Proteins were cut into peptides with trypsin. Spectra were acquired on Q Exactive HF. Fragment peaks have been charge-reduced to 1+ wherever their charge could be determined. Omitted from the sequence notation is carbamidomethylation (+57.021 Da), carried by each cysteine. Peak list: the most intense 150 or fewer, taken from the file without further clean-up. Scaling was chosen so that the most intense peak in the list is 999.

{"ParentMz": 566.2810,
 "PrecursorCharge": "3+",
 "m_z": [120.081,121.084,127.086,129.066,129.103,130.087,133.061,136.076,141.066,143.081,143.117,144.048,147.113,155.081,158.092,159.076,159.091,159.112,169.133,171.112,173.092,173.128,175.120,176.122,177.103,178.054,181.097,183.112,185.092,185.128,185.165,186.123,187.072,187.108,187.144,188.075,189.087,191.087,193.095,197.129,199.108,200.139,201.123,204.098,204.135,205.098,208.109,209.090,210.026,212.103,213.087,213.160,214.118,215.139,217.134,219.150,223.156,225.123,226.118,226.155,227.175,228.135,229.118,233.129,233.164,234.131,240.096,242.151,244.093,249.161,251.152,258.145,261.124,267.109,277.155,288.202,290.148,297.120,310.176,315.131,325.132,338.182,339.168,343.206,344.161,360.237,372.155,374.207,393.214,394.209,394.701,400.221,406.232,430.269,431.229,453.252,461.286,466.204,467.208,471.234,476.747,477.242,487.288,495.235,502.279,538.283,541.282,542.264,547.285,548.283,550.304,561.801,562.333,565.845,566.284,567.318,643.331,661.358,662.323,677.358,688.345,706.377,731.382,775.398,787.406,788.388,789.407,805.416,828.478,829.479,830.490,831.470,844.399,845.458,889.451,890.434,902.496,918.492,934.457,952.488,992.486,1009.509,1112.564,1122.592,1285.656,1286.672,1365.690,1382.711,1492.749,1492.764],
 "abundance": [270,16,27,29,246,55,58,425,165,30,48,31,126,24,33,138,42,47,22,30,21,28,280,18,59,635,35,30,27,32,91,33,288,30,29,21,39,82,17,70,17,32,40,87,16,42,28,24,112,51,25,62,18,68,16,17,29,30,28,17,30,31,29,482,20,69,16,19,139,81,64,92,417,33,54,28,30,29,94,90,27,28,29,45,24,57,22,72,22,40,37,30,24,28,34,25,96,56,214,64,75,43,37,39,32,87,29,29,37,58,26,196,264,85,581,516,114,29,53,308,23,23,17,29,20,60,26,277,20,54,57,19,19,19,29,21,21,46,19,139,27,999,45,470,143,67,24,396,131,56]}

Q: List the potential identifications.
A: ADQPYLGFQDTTGKR
Conf.: confident

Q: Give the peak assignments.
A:
120.081	immonium F
121.084	immonium F 13C
136.076	immonium Y
143.117	internal-LG-CO
158.092	y1-NH3
159.076	a2
171.112	internal-LG
175.120	y1
176.122	y1 13C
177.103	internal-GF-CO
186.123	internal-GK
187.072	b2
188.075	b2 13C
205.098	internal-GF
226.118	internal-QP
233.129	internal-PY-CO
234.131	internal-PY-CO 13C
244.093	internal-DQ
249.161	internal-YL-CO
261.124	internal-PY
277.155	internal-YL
297.120	b3-H2O
315.131	b3
343.206	y3-NH3
360.237	y3
374.207	internal-PYL
394.209	y7-H2O^2+
394.701	y7-NH3^2+
431.229	internal-PYLG
461.286	y4
476.747	y8^2+
561.801	y10^2+
562.333	y5
566.284	precursor^3+
643.331	y11^2+
677.358	y6
787.406	y7-H2O
788.388	y7-NH3
805.416	y7
952.488	y8
992.486	y9-NH3
1009.509	y9
1122.592	y10
1285.656	y11
1365.690	y12-NH3
1382.711	y12
1492.749	y13-H2O

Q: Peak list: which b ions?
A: b2 and b3.

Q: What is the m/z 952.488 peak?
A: m/z 952.488, ion y8, the last 8 residues (FQDTTGKR), charge 1+.